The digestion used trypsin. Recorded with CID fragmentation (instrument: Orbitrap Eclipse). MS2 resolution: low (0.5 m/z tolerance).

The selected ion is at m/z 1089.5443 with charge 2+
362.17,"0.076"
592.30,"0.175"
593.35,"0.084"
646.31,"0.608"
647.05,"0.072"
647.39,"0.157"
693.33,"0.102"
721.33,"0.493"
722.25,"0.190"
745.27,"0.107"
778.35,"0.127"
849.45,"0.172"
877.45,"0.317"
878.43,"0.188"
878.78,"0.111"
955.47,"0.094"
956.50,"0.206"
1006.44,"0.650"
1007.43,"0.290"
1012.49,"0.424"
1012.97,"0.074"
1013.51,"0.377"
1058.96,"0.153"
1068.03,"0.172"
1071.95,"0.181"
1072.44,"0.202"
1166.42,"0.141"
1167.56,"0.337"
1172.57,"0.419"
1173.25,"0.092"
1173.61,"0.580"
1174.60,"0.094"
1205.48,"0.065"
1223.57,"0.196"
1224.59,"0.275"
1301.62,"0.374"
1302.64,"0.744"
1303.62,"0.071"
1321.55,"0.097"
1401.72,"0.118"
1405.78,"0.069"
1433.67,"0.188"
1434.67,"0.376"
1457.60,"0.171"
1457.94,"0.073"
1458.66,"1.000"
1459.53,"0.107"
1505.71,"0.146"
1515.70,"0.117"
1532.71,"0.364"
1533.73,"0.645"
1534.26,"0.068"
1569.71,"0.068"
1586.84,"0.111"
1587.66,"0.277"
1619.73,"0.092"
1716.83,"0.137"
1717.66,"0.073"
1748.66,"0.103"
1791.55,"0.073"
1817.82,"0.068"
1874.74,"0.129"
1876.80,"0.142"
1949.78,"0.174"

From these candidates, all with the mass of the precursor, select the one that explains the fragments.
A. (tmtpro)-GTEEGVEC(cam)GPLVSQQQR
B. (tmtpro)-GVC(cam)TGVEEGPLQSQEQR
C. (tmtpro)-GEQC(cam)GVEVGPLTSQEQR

Candidate A, (tmtpro)-GTEEGVEC(cam)GPLVSQQQR.

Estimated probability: 0.99
Matched peaks: 362.17 (b1), 592.30 (b3), 593.35 (b3+i), 646.31 (y5), 693.33 (a4), 721.33 (b4), 722.25 (b4+i), 745.27 (y6), 778.35 (b5), 849.45 (a6), 877.45 (b6), 878.43 (b6+i), 955.47 (y8), 1006.44 (b7), 1007.43 (b7+i), 1012.49 (y9), 1166.42 (b8), 1172.57 (y10), 1205.48 (b9-H2O), 1223.57 (b9), 1301.62 (y11), 1302.64 (b10-H2O), 1303.62 (b10-H2O+i), 1405.78 (a11), 1433.67 (b11), 1457.60 (y13), 1532.71 (b12), 1569.71 (y14-NH3), 1586.84 (y14), 1619.73 (b13)